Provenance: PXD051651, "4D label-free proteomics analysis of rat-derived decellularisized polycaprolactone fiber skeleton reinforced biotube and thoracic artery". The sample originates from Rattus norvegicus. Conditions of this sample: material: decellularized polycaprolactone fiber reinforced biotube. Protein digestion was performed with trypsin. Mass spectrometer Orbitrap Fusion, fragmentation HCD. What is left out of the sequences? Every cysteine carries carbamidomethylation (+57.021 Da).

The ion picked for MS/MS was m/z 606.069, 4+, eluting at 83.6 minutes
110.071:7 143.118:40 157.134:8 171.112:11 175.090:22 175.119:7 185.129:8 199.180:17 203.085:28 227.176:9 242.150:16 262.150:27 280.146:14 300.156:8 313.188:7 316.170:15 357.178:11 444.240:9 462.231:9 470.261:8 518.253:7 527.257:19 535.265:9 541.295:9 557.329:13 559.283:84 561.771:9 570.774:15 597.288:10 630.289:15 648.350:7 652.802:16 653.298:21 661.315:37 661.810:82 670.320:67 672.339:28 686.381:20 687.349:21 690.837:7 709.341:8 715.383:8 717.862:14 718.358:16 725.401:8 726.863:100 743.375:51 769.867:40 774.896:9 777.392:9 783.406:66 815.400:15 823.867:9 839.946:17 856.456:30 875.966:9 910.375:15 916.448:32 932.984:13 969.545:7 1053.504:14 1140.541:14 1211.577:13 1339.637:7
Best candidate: MALAGIDALLIQASHTQQPAESR
Probability: 99%
Modified residues: none; Share of listed intensity explained: 82%; Bond coverage: 18 of 22; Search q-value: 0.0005; Peptide ends: one end was not made by the enzyme; Stretches of unproven order: M1-A2, A4-I6, A20-E21
Peak annotations:
110.071 7 H immonium
143.118 40 internal GI-CO
157.134 8 internal AL-CO
171.112 11 internal GI
175.090 22 a2
175.119 7 y1
185.129 8 internal AL
199.180 17 internal LL-CO
203.085 28 b2
227.176 9 internal LL
242.150 16 internal IQ
262.150 27 y2
280.146 14 y5^2+
300.156 8 internal IDA
313.188 7 internal IQA
316.170 15 b3
357.178 11 internal AGID
444.240 9 none
462.231 9 y4
470.261 8 none
518.253 7 y9-H2O^2+
527.257 19 y9^2+
535.265 9 none
541.295 9 none
557.329 13 none
559.283 84 y5
561.771 9 y10-H2O^2+
570.774 15 y10^2+
597.288 10 y11-H2O^2+
630.289 15 none
648.350 7 none
652.802 16 none
653.298 21 none
661.315 37 y12-H2O^2+
661.810 82 y12-NH3^2+
670.320 67 y12^2+
672.339 28 b7
686.381 20 none
687.349 21 y6
690.837 7 none
709.341 8 none
715.383 8 a8
717.862 14 y13-H2O^2+
718.358 16 y13-H2O^2+ iso1
725.401 8 none
726.863 100 y13^2+
743.375 51 b8
769.867 40 none
774.896 9 y14-NH3^2+
777.392 9 none
783.406 66 y14^2+
815.400 15 y7
823.867 9 none
839.946 17 y15^2+
856.456 30 b9
875.966 9 none
910.375 15 none
916.448 32 y8
932.984 13 y17^2+
969.545 7 b10
1053.504 14 y9
1140.541 14 y10
1211.577 13 y11
1339.637 7 y12